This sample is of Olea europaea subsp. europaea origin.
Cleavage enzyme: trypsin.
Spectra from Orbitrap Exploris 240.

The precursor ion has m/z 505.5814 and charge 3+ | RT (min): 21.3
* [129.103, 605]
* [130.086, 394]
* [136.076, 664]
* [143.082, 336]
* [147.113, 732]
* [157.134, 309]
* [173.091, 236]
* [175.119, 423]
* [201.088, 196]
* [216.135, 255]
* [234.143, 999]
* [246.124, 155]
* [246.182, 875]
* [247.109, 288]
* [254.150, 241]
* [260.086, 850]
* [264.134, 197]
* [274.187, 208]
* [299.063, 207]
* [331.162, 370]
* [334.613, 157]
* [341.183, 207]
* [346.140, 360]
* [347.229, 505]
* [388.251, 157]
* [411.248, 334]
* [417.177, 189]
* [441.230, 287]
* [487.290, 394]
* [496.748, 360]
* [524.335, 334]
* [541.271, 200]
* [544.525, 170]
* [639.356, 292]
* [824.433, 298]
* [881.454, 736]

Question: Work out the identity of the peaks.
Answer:
136.076,imm Y
175.119,y_1
264.134,a_2
274.187,y_2
346.140,b_3-NH3
411.248,y_3
417.177,b_4-NH3
441.230,y_8++
496.748,y_9-H2O++
524.335,y_4
541.271,y_10++
639.356,y_5
824.433,y_7
881.454,y_8

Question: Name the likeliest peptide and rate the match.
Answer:
- QYAAAEGGQDLHVR | firm, 99%

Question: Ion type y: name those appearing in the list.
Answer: y1, y2, y3, y4, y5, y7, y8 and y10.

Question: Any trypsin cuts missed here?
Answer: None were missed.